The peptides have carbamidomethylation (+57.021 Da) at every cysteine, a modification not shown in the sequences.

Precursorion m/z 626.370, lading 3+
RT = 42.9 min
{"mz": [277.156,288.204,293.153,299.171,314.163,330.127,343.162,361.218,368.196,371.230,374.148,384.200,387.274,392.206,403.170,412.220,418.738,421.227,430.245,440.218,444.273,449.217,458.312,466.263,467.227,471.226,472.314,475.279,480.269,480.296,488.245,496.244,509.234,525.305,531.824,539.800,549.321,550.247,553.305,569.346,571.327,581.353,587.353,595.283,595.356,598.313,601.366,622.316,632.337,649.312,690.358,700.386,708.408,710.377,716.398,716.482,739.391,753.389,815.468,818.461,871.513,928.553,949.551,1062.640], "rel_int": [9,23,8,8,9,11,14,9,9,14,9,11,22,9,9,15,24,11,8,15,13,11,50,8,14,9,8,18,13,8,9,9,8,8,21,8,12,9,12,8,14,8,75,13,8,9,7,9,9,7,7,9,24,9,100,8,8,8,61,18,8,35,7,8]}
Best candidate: LKEVTHQLLVEEAVLR
Est. probability: 99%
Chemical formula: C84H145N23O25
Explained intensity: 55%
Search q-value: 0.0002
Order not fixed by the main ion series: L1-K2, V4-H6, L15-R16
Ion assignments:
y2: 288.20
y3: 387.27
y4: 458.31
y5: 587.35
y6: 716.40
y7: 815.47
y8: 928.55
y14++: 818.46
b3: 371.23
b6: 708.41
b7++: 418.74
b8: 949.55
b8++: 475.28
b9: 1062.64
b9++: 531.82
b10++: 581.35
y5-H2O: 569.35
int(EVTH): 467.23

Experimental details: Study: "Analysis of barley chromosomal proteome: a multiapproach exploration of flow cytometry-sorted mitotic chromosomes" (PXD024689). organism=Hordeum vulgare. Experimental condition: strain: Morex. Digestion protease: trypsin. Acquired on maXis.